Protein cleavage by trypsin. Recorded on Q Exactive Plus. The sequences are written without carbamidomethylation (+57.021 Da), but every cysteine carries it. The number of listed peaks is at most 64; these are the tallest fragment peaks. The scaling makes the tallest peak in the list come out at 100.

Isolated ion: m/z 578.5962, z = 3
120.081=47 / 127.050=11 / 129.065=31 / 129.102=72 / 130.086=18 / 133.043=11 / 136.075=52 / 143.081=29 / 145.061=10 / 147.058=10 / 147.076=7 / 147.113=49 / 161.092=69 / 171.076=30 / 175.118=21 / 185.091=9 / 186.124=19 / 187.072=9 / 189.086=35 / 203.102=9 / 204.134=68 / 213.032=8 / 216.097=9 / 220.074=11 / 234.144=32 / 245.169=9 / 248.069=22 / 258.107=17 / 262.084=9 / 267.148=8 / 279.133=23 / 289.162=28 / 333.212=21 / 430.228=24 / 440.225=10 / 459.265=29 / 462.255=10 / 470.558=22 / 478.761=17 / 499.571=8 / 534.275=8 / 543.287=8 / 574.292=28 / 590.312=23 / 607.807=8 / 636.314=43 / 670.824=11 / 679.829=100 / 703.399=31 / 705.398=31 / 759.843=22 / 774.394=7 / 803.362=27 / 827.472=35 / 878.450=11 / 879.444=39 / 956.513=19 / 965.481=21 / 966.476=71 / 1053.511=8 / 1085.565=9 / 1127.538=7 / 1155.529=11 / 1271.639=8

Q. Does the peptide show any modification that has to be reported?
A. Negative.

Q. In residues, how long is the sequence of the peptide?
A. Its length is 17 residues.

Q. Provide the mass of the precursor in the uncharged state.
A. Mass (neutral) 1732.767 Da, computed as (m/z − 1.00728) × 3.

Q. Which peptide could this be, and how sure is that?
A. GASCSGEEEGARLPEGK, firm, 99%

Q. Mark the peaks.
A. y13++ at 679.829; y1-H2O at 129.102; y2 at 204.134; y1 at 147.113; y12++ at 636.314; y8 at 827.472; b2 at 129.065; y15++ at 803.362; y4 at 430.228; y14++ at 759.843; y2-H2O at 186.124; y9 at 956.513; y1-NH3 at 130.086; y9++ at 478.761; internal EGA at 258.107; y13-H2O++ at 670.824; imm C(cam) at 133.043; b3 at 216.097; y10 at 1085.565; y10-H2O++ at 534.275; y10++ at 543.287; y11++ at 607.807

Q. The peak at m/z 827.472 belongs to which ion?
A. m/z: 827.472 | Ion: y8 | Description: the last 8 residues (GARLPEGK), charge 1+

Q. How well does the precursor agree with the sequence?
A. Expected m/z 578.5968; deviation -1.1 ppm.

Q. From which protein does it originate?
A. Rab11 family-interacting protein 5 (Rab11fip5, Q8R361), residues 412 to 428.